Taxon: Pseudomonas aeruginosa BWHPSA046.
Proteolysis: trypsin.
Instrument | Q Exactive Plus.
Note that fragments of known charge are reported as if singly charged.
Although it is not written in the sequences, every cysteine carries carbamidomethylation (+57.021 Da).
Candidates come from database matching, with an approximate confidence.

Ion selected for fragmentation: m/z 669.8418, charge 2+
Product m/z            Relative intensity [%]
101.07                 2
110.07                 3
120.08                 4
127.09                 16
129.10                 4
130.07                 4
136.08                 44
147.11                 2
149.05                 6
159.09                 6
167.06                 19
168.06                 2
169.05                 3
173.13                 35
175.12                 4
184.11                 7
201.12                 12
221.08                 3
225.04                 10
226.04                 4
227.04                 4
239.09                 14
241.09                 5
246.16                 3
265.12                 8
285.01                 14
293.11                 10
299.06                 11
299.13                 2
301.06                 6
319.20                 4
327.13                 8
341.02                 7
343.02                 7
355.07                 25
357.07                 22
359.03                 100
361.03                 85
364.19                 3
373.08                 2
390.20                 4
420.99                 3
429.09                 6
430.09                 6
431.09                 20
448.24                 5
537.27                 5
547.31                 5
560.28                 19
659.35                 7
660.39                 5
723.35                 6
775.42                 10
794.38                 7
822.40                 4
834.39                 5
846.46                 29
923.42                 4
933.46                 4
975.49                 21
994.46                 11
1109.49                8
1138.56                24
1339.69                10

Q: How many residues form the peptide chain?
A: It contains 12 residues.

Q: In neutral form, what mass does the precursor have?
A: Result 1337.669 Da; calc: (m/z − 1.00728) × 2.

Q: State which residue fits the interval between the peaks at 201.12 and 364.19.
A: They sit 163.07 apart, and that matches tyrosine (Y) (residue mass 163.06).

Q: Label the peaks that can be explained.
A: 136.08 -> imm(Y), 173.13 -> a2, 846.46 -> y8, 1138.56 -> y10, 975.49 -> y9, 201.12 -> b2, 775.42 -> y7, 448.24 -> y4, 547.31 -> y5, 660.39 -> y6, 129.10 -> y1-H2O, 319.20 -> y3, 364.19 -> b3, 147.11 -> y1

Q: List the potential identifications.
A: SLYEADLVETAK
Confidence: 0.99

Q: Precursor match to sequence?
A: Theoretical m/z = 669.8430, thus error = -1.8 ppm.

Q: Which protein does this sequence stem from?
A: Phosphoglycerate kinase (pgk, Q9I5Y4), residues 232 to 243.